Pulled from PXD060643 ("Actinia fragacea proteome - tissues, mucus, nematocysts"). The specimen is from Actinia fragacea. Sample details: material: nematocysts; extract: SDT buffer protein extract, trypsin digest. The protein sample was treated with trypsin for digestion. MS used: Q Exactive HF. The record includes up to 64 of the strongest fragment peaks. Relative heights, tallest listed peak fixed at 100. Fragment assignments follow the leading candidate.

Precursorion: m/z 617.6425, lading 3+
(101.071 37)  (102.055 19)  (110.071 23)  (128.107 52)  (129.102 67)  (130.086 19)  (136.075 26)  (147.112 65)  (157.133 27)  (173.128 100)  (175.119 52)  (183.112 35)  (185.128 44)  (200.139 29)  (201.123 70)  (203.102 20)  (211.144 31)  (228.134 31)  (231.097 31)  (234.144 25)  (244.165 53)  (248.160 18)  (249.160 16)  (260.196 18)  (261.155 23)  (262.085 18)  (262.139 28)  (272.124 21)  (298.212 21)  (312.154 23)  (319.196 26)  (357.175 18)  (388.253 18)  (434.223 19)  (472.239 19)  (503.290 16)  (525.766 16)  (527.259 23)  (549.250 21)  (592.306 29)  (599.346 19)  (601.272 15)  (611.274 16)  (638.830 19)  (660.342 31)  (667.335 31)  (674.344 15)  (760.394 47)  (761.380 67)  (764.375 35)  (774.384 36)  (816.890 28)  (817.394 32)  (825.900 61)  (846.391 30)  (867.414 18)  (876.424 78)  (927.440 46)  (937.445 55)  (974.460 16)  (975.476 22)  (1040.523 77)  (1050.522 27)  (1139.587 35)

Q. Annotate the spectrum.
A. [(147.112, "y1 +K"), (248.160, "y2 +T"), (319.196, "y3 +A"), (434.223, "y4 +D"), (549.250, "y5 +D"), (764.375, "y7 +SK"), (927.440, "y8 +Y"), (1040.523, "y9 +L"), (1139.587, "y10 +V"), (638.830, "y11²⁺ +H"), (667.335, "y12²⁺ +G"), (761.380, "y14²⁺ +ST"), (825.900, "y15²⁺ +E"), (876.424, "y16²⁺ +T"), (201.123, "b2 +VT"), (129.102, "y1-H2O"), (130.086, "y1-NH3"), (816.890, "y15-H2O²⁺"), (867.414, "y16-H2O²⁺"), (183.112, "b2-H2O"), (312.154, "b3-H2O"), (173.128, "a2"), (203.102, "int. TE-CO"), (231.097, "int. TE"), (102.055, "E immonium"), (110.071, "H immonium"), (136.075, "Y immonium"), (817.394, "y15-H2O²⁺ isotope")]

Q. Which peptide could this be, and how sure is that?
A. VTESTGHVLYSKDDATK - 99%

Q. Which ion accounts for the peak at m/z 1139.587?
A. Ion y10 is the peak at m/z 1139.587: the last 10 residues (VLYSKDDATK), charge 1+.

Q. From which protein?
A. Transmembrane emp24 domain-containing protein 10-like (LOC116291098, A0A6P8HEC6, Actinia tenebrosa), residues 63 to 79.

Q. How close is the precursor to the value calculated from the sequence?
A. Calculation gives m/z 617.6425, hence an error of -0.1 ppm.